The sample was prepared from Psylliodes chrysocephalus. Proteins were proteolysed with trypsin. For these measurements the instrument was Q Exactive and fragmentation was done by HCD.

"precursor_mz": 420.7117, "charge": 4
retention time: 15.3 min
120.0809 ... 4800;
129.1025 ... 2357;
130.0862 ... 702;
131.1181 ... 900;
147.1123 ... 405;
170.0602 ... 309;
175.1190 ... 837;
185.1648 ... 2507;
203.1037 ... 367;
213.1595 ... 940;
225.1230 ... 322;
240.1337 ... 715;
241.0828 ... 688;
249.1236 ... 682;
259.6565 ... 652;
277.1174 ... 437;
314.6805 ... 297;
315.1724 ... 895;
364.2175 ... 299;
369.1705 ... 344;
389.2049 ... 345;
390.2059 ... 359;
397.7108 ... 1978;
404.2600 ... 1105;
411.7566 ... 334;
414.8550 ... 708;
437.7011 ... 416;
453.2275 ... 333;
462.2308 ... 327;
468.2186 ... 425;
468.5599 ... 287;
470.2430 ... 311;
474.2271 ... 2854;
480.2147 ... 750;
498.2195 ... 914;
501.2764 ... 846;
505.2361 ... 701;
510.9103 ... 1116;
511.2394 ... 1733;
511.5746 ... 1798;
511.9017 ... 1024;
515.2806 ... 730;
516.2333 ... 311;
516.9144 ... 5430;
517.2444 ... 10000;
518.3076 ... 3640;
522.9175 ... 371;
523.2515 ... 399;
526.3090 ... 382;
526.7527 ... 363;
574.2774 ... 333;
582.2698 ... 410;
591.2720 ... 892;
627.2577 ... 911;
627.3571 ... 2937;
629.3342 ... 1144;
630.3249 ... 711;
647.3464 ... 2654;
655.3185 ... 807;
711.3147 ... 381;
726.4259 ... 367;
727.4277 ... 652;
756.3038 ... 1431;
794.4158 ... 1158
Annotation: 147.1123 y1, 404.2600 y3, 518.3076 y4, 259.6565 y4^2, 647.3464 y5, 794.4158 y6, 397.7108 y6^2, 462.2308 y7^2, 526.7527 y8^2, 591.2720 y9^2, 655.3185 y10^2, 522.9175 y12^3, 517.2444 b8^2, 129.1025 y1-H2O, 130.0862 y1-NH3, 501.2764 y4-NH3, 629.3342 y5-H2O, 630.3249 y5-NH3, 315.1724 y5-H2O^2, 453.2275 y7-H2O^2, 582.2698 y9-H2O^2, 225.1230 b2-NH3, 249.1236 internal EF-CO, 277.1174 internal EF, 120.0809 Imm-F, 523.2515 y12^3 iso1
Top candidate: IQEKEEEFENTRK
Chance of being right: 99%
Modifications: none
Chemical formula: C71H114N20O27
Monoisotopic mass: 1678.8162 Da
Precursor error: +0.9 ppm
Matched intensity: 52%
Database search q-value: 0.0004
Source protein: Myosin heavy chain, muscle (PSYICH_LOCUS1747, A0A9P0CBR1)
Protein positions: 1573-1585
Taxon: Psylliodes chrysocephalus